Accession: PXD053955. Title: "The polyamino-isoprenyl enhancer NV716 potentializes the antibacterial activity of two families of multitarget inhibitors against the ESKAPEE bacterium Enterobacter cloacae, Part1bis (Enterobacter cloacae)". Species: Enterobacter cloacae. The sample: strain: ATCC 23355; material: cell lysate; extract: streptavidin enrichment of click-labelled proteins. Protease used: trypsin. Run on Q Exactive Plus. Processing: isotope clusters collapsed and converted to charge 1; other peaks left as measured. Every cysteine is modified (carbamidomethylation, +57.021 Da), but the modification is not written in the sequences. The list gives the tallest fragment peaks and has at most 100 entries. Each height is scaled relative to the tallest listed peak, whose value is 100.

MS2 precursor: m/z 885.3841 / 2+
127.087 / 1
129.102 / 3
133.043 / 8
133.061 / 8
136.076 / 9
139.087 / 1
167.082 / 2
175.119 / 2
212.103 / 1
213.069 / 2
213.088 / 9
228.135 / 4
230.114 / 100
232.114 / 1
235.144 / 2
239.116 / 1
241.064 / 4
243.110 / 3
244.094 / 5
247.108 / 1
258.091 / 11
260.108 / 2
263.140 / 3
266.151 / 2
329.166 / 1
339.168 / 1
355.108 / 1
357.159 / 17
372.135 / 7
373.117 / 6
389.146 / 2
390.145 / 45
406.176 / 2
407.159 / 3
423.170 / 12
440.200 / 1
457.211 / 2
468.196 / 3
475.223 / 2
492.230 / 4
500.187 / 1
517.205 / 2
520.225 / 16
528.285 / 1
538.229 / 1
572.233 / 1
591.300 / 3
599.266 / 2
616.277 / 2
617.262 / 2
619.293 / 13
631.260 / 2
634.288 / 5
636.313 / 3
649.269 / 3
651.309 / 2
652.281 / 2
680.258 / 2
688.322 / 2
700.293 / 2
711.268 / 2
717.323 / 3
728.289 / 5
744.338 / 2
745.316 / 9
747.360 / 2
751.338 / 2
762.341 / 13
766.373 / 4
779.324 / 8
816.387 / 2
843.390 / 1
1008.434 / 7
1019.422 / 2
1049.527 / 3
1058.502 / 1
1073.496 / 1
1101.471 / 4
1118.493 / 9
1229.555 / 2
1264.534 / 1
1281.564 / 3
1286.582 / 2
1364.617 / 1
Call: LNEYNQPCVYVCPN, probability 99%
PTMs: only the fixed ones | Chemical formula: C76H112N20O25S2 | Monoisotopic mass: 1768.7549 Da | Precursor mass error: -0.7 ppm | Backbone bonds with an ion: 9 of 13 | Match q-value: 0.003 | Cleavage: one end was not made by the enzyme
Peak assignments:
133.061 y1
230.114 y2
390.145 y3
652.281 y5
751.338 y6
1008.434 y8
228.135 b2
634.288 b5
762.341 b6
1019.422 b8
1118.493 b9
1281.564 b10
212.103 y2-H2O
213.088 y2-NH3
372.135 y3-H2O
373.117 y3-NH3
339.168 b3-H2O
616.277 b5-H2O
617.262 b5-NH3
744.338 b6-H2O
745.316 b6-NH3
1101.471 b9-NH3
1264.534 b10-NH3
232.114 internal-CV-CO
235.144 internal-VY-CO
243.110 internal-NQ
244.094 internal-NE
258.091 internal-PC
260.108 internal-CV
263.140 internal-VY
357.159 internal-PCV
389.146 internal-NEY-H2O
406.176 internal-YNQ
407.159 internal-NEY
423.170 internal-CVY
500.187 internal-NQPC
520.225 internal-PCVY
619.293 internal-PCVYV
779.324 internal-PCVYVC
133.043 Imm-C(cam)
136.076 Imm-Y